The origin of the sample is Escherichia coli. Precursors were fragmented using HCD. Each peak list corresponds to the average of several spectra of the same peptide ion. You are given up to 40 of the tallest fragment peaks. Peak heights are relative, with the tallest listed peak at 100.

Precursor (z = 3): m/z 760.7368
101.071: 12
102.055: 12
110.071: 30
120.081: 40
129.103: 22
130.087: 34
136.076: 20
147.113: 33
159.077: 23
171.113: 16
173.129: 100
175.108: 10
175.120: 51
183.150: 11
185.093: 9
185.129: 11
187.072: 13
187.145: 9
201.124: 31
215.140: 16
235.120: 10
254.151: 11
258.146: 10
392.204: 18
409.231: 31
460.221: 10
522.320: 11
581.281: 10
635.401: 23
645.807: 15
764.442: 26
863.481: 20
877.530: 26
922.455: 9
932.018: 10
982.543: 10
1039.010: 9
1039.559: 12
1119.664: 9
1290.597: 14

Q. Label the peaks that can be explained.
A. y1 (175.120), y3 (409.231), y4 (522.320), y5 (635.401), y6 (764.442), y7 (877.530), y9 (1119.664), y14^2 (863.481), y15^2 (932.018), y16^2 (982.543), y17^2 (1039.559), b10^2 (581.281), b11 (1290.597), b11^2 (645.807), y3-17 (392.204), b2-18 (185.093), a2 (175.108), internal TL-28 (187.145), internal TL (215.140), internal PH (235.120), imm. Q (101.071), imm. E (102.055), imm. H (110.071)

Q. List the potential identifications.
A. TTNTHTLQIEEILELLPHR and a sodium ion in place of a proton (+21.982 Da), position not fixed by the fragments
Posterior probability: 0.99